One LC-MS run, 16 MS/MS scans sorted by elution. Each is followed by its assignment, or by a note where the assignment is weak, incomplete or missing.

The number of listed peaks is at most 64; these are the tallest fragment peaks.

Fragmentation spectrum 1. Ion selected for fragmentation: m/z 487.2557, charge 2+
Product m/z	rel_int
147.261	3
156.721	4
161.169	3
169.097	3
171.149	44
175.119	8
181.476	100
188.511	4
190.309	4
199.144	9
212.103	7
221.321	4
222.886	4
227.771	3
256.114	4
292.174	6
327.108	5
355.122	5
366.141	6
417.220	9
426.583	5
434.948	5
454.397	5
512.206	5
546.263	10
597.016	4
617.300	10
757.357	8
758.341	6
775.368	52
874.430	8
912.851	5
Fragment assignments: -
Top candidate: not identified

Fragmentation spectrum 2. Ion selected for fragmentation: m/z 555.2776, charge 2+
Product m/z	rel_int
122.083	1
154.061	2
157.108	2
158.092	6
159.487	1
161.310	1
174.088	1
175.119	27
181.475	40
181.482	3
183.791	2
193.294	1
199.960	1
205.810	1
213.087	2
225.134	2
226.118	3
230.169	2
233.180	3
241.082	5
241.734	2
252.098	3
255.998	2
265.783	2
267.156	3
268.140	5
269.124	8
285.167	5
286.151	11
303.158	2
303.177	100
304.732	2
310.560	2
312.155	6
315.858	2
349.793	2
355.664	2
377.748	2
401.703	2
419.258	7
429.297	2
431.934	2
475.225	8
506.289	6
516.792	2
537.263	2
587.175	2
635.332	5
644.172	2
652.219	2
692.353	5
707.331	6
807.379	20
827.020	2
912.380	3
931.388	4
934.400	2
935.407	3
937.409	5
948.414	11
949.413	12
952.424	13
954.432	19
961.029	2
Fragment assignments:
303.177: y2+
175.119: y1+
807.379: b5+
286.151: y2-NH3+
475.225: y4+
419.258: b1+
158.092: y1-NH3+
506.289: b2+
635.332: b3+
285.167: y2-H2O+
692.353: b4+
157.108: y1-H2O+
Top candidate: [TMTpro]-NSEGDQR (probable, 90%)
Calculated monoisotopic mass: 1108.5434 Da
Order taken from the database: none

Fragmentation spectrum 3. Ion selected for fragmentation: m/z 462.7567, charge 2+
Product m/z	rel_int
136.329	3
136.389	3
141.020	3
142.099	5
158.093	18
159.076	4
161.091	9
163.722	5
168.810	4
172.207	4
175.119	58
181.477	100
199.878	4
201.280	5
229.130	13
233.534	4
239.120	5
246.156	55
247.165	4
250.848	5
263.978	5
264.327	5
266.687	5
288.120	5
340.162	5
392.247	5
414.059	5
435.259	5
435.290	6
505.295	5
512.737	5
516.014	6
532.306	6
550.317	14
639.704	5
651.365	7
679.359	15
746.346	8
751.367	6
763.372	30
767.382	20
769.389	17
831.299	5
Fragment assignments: -
Top candidate: none found

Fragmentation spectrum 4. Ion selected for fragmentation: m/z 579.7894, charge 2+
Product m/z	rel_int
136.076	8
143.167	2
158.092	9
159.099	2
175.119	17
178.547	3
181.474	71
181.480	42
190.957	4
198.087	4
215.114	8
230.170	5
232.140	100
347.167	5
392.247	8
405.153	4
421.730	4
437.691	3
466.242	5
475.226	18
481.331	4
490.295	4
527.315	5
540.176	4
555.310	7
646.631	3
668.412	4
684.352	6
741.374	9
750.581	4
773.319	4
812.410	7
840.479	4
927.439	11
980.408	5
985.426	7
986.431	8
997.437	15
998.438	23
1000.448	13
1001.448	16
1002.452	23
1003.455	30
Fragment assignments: -
Top candidate: unknown

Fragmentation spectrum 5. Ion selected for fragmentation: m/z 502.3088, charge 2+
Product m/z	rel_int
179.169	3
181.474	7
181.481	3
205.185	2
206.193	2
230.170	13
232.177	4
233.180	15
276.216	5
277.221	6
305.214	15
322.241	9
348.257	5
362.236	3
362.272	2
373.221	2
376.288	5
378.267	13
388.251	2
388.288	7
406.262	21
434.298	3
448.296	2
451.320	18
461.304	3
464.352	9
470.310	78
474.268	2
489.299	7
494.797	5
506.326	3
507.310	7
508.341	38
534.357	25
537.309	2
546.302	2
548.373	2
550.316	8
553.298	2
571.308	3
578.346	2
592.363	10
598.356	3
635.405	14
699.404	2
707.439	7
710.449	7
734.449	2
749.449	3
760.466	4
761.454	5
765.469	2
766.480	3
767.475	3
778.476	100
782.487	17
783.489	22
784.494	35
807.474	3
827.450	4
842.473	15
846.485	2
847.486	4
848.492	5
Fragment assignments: -
Top candidate: no confident match

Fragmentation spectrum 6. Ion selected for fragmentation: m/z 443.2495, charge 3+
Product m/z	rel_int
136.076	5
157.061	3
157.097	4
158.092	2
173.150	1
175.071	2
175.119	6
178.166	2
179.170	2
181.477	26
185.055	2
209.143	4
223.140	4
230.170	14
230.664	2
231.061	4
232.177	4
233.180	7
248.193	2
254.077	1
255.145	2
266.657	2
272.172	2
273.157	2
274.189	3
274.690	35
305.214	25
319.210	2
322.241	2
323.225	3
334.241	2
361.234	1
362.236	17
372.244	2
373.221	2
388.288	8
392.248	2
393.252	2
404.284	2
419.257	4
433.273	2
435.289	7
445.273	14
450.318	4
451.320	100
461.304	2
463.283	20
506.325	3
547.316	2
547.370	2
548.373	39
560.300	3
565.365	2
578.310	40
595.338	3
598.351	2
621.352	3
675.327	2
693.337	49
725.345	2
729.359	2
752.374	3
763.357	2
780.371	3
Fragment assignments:
451.320: y1+
693.337: b4+
578.310: b3+
548.373: y2+
274.690: y2++
305.214: tag ion
463.283: b2+
362.236: b1+
445.273: b2-H2O+
435.289: a2+
231.061: DD internal
752.374: a5+
780.371: b5+
560.300: b3-H2O+
334.241: a1+
675.327: b4-H2O+
Top candidate: [TMTpro]-GTDDSPK[TMTpro] (probable, 95%)
Calculated monoisotopic mass: 1326.7276 Da
Order taken from the database: none

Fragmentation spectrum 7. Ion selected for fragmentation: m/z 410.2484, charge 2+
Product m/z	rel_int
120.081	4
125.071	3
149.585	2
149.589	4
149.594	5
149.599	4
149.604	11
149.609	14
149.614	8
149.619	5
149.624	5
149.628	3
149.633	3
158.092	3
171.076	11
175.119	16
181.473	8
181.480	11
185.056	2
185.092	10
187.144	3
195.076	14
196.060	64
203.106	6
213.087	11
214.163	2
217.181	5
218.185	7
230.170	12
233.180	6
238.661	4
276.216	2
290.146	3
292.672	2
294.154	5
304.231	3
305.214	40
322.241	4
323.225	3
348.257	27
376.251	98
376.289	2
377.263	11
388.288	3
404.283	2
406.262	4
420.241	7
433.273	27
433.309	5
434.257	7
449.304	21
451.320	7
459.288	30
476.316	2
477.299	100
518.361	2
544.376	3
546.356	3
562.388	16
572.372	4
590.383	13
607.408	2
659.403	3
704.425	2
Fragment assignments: -
Top candidate: unassigned

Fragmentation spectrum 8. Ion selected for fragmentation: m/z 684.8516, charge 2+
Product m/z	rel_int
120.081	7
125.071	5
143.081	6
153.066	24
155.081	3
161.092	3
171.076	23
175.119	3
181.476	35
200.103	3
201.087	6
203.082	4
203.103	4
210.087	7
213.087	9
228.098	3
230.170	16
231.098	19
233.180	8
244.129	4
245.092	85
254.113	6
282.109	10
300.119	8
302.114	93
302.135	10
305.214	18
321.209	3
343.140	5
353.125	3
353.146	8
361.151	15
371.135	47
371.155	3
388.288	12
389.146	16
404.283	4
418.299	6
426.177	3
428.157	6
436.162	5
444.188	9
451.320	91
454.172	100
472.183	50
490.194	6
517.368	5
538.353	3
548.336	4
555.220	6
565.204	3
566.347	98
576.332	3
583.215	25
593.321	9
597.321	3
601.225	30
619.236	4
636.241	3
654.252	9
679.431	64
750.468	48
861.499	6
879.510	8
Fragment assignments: -
Top candidate: no reliable match

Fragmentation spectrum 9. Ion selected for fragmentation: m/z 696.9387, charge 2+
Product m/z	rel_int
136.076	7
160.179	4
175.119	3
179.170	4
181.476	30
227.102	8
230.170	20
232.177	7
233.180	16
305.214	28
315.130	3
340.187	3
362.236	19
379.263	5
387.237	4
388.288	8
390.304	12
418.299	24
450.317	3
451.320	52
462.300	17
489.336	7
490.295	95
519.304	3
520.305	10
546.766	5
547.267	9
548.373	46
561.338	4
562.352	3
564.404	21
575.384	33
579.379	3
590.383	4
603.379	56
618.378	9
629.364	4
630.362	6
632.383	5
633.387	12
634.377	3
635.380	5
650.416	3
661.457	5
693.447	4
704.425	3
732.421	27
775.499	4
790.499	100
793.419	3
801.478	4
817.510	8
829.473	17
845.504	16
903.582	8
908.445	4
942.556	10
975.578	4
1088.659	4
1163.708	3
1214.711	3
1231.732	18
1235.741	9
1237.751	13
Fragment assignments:
451.320: y1+
548.373: y2+
305.214: tag ion
732.421: b4+
418.299: b1+
845.504: b5+
390.304: a1+
942.556: b6+
618.378: b3+
817.510: a5+
489.336: b2+
661.457: y3+
775.499: y4+
590.383: a3+
975.578: y6+
704.425: a4+
315.130: AEN internal
Top candidate: [TMTpro]-IAENLPK[TMTpro] (likely, 80%)
Probable co-eluting peptide: [TMTpro]-GQIPEIK[TMTpro] (2+), giving b2+ 490.295, y2+ 564.404, b3+ 603.379, y3+ 693.447, y4+ 790.499, b5+ 829.473, y5+ 903.582

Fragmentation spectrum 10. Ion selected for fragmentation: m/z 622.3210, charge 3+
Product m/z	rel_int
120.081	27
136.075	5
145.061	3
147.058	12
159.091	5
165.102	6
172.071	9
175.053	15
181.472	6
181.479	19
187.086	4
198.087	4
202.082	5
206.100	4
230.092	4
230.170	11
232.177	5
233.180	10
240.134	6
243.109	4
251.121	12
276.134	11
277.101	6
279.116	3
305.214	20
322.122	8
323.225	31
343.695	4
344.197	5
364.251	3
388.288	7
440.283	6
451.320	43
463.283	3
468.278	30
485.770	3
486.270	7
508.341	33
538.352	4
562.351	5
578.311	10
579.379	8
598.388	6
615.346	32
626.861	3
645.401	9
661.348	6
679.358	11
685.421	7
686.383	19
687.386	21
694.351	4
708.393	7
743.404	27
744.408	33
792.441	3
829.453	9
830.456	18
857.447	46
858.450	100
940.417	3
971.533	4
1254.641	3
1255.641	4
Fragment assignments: -
Top candidate: no reliable match

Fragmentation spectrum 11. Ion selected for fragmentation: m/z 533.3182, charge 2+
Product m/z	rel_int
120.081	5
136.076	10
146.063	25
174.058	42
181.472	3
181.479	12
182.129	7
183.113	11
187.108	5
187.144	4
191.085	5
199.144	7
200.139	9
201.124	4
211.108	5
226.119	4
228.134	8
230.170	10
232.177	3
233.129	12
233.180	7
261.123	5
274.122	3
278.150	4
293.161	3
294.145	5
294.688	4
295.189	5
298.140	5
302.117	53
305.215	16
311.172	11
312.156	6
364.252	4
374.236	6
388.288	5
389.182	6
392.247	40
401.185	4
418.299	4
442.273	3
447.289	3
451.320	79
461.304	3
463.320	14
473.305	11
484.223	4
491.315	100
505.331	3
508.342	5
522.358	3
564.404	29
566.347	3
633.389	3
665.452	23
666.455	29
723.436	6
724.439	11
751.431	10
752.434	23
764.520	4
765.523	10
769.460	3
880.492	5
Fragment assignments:
451.320: y1+
174.058: b1+
564.404: y2+
146.063: a1+
665.452: y3+
305.215: tag ion
228.134: GVA internal
401.185: b4+
484.223: b5-H2O+
Top candidate: [Acetyl]-MGVATIK[TMTpro] (unlikely, 30%); or [Acetyl]-MGAVTIK[TMTpro] (unlikely, 15%)

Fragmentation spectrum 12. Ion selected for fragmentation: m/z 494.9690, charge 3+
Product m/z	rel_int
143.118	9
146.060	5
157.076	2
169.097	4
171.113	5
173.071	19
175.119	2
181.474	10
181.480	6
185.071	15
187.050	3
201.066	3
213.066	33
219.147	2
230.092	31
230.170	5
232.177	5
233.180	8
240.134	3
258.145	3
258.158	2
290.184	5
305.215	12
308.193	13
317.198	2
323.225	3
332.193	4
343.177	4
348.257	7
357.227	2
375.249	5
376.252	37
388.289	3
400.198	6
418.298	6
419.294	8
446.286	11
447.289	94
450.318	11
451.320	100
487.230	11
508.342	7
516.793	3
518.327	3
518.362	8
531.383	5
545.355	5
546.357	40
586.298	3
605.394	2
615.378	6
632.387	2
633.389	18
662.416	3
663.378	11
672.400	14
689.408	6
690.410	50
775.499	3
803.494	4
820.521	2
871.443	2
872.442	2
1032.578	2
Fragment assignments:
451.320: y1+
546.357: b3+
376.252: b1+
633.389: b4+
305.215: tag ion
487.230: SHYV internal
518.362: a3+
348.257: a1+
400.198: HYV internal
615.378: b4-H2O+
258.145: GLS internal
516.793: b7++
240.134: GLS-H2O internal
357.227: y3++
605.394: a4+
1032.578: b7+
Top candidate: [TMTpro]-AGLSHYVK[TMTpro] (possible, 40%)

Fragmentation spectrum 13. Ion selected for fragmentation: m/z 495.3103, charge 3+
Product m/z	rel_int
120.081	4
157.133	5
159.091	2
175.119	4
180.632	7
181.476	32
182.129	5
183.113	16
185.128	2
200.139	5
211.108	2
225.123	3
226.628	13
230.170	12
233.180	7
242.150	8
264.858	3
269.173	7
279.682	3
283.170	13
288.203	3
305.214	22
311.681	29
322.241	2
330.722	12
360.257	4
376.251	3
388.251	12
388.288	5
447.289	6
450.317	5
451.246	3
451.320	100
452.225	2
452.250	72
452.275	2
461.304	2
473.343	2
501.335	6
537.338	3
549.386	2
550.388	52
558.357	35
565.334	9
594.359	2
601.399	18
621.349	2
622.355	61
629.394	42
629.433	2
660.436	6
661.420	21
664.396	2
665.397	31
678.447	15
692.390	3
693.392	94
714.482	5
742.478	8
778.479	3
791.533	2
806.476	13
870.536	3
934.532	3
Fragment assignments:
451.320: y1+
693.392: b4+
452.250: b1+
622.355: b3+
550.388: y2+
629.394: b4-CH4SO+
558.357: b3-CH4SO+
665.397: a4+
305.214: tag ion
661.420: y3-NH3+
678.447: y3+
806.476: b5+
565.334: b2+
742.478: b5-CH4SO+
242.150: IQ internal
501.335: b2-CH4SO+
660.436: y3-H2O+
157.133: AI-CO internal
778.479: a5+
870.536: b6-CH4SO+
934.532: b6+
537.338: a2+
594.359: a3+
791.533: y4+
185.128: AI internal
Top candidate: [TMTpro]-M[Oxidation]LGAIQVK[TMTpro] (confident, 99%)
Calculated monoisotopic mass: 1482.9089 Da
Order taken from the database: none

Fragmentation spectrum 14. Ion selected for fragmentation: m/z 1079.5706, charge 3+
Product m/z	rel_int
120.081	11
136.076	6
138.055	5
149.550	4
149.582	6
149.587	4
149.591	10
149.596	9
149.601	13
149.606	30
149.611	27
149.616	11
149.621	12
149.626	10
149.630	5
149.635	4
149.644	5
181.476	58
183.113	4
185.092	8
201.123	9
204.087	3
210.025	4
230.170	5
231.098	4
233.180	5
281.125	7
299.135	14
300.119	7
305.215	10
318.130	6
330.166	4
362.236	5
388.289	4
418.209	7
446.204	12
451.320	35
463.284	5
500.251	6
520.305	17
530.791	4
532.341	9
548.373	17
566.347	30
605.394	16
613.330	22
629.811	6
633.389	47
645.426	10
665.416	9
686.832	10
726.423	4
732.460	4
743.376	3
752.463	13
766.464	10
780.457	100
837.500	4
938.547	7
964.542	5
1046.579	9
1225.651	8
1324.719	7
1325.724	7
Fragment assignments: -
Top candidate: none found
Part of the spectrum fits: [TMTpro]-GTGLFPSNFVTTDLSTEVETATVDK[TMTpro] (3+), giving y1+ 451.320, b2+ 463.284, b3+ 520.305, y2+ 566.347, b4+ 633.389, y3+ 665.416, y4+ 766.464, b5+ 780.457, y5+ 837.500, y6+ 938.547, b7+ 964.542, b9+ 1225.651, b10+ 1324.719

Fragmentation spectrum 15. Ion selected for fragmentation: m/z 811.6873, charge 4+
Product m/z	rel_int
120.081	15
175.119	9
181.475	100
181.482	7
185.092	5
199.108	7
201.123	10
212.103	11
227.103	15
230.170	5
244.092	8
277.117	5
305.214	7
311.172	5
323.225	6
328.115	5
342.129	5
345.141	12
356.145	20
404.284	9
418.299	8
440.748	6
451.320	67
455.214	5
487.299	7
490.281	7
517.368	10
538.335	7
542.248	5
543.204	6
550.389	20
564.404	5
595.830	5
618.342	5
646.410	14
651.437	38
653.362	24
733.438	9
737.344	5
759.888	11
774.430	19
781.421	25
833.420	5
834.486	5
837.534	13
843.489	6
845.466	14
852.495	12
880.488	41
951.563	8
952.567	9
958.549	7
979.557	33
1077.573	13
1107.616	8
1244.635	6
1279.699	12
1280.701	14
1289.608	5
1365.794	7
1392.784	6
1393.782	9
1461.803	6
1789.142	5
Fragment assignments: -
Top candidate: no peptide assigned

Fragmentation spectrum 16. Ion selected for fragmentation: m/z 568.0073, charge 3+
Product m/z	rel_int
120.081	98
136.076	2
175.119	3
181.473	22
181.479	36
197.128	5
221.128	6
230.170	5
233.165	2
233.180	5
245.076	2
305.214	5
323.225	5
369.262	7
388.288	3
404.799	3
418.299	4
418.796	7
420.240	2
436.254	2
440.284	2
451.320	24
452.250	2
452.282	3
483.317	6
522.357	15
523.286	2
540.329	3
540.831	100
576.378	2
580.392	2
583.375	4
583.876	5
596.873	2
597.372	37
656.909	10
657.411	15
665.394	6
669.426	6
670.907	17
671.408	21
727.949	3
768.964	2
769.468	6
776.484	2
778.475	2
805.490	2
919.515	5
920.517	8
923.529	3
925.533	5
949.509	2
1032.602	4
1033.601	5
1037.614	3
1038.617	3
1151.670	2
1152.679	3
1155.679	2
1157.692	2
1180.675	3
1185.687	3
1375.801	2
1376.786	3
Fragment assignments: -
Top candidate: no reliable match

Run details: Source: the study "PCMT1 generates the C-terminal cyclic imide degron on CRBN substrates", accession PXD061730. Species listed for the study: Homo sapiens and Mus musculus. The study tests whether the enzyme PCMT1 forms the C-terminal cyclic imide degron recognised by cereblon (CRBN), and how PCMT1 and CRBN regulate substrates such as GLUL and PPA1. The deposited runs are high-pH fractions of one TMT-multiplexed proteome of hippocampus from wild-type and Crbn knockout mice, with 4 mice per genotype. Conditions of this sample: run type: fraction series; material: hippocampus; tmt channels: wild type and Crbn knockout mice (4 each); fraction: 10. Digested with trypsin. Note that the data were acquired on Orbitrap Eclipse with HCD fragmentation.